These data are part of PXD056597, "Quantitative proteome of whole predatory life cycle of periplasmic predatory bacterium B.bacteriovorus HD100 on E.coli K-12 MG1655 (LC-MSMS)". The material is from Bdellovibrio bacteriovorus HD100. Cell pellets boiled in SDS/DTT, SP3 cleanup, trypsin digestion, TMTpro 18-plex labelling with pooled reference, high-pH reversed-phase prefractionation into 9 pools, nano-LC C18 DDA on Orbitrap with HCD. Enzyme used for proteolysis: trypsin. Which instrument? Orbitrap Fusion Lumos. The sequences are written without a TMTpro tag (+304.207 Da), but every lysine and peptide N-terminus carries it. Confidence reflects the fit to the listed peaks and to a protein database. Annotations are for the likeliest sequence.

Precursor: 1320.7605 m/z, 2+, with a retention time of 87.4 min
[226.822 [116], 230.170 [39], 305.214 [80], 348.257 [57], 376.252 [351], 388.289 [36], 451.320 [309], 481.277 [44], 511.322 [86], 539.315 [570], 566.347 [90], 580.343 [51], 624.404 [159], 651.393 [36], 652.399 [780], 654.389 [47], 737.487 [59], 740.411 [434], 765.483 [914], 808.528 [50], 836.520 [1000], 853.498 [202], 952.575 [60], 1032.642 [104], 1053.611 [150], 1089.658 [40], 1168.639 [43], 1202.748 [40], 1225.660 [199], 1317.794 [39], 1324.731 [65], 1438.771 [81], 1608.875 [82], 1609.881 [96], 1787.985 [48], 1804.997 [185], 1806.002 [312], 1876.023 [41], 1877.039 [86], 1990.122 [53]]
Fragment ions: 451.320 -> y1; 566.347 -> y2; 740.411 -> y4; 853.498 -> y5; 1053.611 -> y7; 1168.639 -> y8; 1225.660 -> y9; 1324.731 -> y10; 1438.771 -> y11; 1608.875 -> y13; 1804.997 -> y15; 1876.023 -> y16; 376.252 -> b1; 539.315 -> b2; 652.399 -> b3; 765.483 -> b4; 836.520 -> b5; 1032.642 -> b7; 1089.658 -> b8; 1202.748 -> b9; 1787.985 -> y15-NH3; 348.257 -> a1; 511.322 -> a2; 624.404 -> a3; 737.487 -> a4; 808.528 -> a5; 481.277 -> int. PVGLN; 580.343 -> int. PVGLNV; 305.214 -> intact tag; 1609.881 -> y13 M+1; 1806.002 -> y15 M+1; 1877.039 -> y16 M+1
Peptide call: AYILAPVGLNVGDTVISSDK
Match confidence: low
Competing matches: AYIIAPVGLNVGDTVLSSDK, low
These differ only by I and L, which have the same mass.
Observed mass: 2639.506 Da